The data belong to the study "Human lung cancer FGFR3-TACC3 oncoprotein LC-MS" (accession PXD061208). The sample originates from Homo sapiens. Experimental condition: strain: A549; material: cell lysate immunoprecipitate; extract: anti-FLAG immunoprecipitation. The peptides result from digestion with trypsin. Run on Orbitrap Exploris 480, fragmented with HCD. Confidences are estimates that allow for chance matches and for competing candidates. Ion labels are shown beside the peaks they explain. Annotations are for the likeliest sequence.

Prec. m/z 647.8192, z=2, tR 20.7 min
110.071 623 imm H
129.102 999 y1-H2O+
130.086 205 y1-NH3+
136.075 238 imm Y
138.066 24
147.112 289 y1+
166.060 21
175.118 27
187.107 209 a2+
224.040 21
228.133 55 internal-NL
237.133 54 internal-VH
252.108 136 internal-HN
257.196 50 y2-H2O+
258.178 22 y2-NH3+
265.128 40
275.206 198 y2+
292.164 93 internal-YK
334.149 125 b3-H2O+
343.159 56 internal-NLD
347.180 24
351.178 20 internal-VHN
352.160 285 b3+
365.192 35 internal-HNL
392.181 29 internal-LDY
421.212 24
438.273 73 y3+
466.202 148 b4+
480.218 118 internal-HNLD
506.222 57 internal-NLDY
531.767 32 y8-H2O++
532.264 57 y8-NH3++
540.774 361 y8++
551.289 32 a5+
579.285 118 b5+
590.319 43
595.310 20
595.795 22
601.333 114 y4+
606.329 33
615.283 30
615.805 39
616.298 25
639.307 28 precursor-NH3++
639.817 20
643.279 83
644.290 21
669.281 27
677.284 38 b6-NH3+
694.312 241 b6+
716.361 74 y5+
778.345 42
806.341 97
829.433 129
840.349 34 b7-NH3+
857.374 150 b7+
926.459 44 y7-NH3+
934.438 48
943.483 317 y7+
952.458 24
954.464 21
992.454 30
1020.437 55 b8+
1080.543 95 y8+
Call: DVHNLDYYKK 0.99
Modified residues: none
Formula: C59H87N15O18
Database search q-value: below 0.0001
From protein: Fibroblast growth factor receptor 3 (FGFR3, P22607)
Protein's organism: Homo sapiens
Neutral mass: 1293.624 Da
Order not shown by the fragments: D1-V2